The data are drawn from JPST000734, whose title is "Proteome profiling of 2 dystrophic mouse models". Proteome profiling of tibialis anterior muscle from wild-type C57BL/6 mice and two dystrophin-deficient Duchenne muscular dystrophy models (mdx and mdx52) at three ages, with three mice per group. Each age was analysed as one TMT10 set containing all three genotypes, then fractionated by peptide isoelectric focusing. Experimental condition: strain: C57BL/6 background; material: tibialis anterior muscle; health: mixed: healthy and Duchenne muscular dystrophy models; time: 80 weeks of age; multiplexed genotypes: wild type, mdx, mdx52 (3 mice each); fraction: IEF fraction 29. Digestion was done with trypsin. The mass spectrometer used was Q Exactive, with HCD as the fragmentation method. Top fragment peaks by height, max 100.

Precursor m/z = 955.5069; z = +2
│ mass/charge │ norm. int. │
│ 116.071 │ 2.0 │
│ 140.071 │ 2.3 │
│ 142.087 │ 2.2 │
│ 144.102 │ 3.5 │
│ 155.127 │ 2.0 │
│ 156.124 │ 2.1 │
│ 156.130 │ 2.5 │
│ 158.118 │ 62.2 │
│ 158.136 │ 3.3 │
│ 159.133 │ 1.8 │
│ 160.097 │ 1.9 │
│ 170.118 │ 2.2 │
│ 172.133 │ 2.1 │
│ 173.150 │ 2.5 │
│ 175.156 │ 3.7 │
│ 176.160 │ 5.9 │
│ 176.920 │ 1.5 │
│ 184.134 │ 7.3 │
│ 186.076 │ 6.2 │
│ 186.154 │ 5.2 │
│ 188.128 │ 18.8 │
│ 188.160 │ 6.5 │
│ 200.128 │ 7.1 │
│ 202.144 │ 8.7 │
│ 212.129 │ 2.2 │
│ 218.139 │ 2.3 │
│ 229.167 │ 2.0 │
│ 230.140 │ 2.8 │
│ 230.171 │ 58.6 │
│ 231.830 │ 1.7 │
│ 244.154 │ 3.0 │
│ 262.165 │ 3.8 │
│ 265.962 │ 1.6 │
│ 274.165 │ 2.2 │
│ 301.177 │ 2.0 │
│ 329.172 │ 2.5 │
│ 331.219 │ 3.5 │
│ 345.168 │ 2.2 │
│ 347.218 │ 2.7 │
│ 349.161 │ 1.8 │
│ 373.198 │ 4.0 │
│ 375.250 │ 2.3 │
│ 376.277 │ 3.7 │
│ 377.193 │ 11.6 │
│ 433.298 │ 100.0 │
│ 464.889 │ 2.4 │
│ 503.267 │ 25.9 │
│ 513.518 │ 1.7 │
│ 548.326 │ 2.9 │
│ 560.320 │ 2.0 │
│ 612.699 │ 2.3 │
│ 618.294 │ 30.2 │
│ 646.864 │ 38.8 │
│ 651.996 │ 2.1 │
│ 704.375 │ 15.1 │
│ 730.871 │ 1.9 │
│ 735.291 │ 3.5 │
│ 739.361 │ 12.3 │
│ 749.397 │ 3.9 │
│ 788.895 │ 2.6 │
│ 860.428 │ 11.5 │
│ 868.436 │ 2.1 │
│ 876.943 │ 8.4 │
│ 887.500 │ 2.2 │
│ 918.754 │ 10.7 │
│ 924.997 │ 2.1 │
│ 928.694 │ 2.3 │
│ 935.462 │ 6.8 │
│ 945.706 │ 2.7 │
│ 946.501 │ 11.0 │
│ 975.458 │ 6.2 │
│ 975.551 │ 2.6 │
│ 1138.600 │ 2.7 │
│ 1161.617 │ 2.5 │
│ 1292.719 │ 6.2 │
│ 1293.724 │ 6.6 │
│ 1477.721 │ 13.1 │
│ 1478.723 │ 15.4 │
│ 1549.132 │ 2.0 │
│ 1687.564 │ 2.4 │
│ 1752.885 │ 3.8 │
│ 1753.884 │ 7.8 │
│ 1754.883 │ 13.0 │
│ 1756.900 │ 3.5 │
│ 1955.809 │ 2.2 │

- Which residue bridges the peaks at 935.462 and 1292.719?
  The residue matching the gap of 357.257 is lysine (K) with a TMT 6/10/11-plex tag, residue mass 357.258.

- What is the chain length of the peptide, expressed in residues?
  Residues: 12.

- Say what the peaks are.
  y1 +K[TMT6plex]	376.277
y2 +G	433.298
y3 +D	548.326
y5 +SN	749.397
y7 +GE	935.462
y8 +K[TMT6plex]	1292.719
y8²⁺	646.864
y9²⁺ +D	704.375
b1 +[TMT6plex]-T	331.219
b3 +GD	503.267
b4 +D	618.294
b5 +K[TMT6plex]	975.551
b7 +GE	1161.617
b10 +SND	1477.721
b10²⁺	739.361
y6-H2O	860.428
parent-H2O²⁺	946.501
whole tag	230.171
y8 isotope	1293.724
b10 isotope	1478.723

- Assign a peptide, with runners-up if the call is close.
  [TMT6plex]-TGDDK[TMT6plex]GESNDGK[TMT6plex] (0.99)

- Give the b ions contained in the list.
  b1, b3, b4, b5, b7 and b10.